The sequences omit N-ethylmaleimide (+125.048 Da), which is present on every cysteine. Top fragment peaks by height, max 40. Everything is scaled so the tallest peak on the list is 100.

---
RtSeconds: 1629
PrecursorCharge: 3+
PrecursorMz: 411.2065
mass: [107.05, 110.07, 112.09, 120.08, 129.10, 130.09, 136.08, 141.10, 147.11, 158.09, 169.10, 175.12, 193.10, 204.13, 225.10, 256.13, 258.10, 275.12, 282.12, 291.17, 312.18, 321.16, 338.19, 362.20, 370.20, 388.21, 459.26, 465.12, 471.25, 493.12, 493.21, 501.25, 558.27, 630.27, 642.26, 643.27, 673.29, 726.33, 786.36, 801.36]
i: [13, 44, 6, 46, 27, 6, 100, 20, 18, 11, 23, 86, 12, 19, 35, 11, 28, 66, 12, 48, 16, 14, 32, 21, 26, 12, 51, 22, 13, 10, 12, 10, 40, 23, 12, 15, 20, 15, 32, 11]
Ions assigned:
147.11 → y1 +K
204.13 → y2 +G
291.17 → y3 +S
362.20 → y4 +A
459.26 → y5 +P
225.10 → b2 +SH
282.12 → b3 +G
129.10 → y1-H2O
130.09 → y1-NH3
642.26 → b6-H2O
256.13 → int. PAS
110.07 → Imm-H
136.08 → Imm-Y
Peptide call: SHGQYSLPASGK
Match probability: 99%
Alternative assignments: none close
Modified residues: none | Calculated mass: 1230.5993 Da | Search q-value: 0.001 | Source protein: Inhibitor of g-type lysozyme (pliG, P76002) | Organism: Escherichia coli | Observed mass: 1230.598 Da | Order not shown by the fragments: S1-H2, Q4-L7

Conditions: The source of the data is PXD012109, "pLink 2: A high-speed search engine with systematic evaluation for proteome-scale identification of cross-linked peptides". Biological source: Escherichia coli. Sample conditions: material: periplasmic proteins; medium: M9 medium; mixed: unlabeled and 15N-labeled cells; fraction: 7. Protein cleavage by trypsin. How were the spectra acquired? On Q Exactive, using HCD.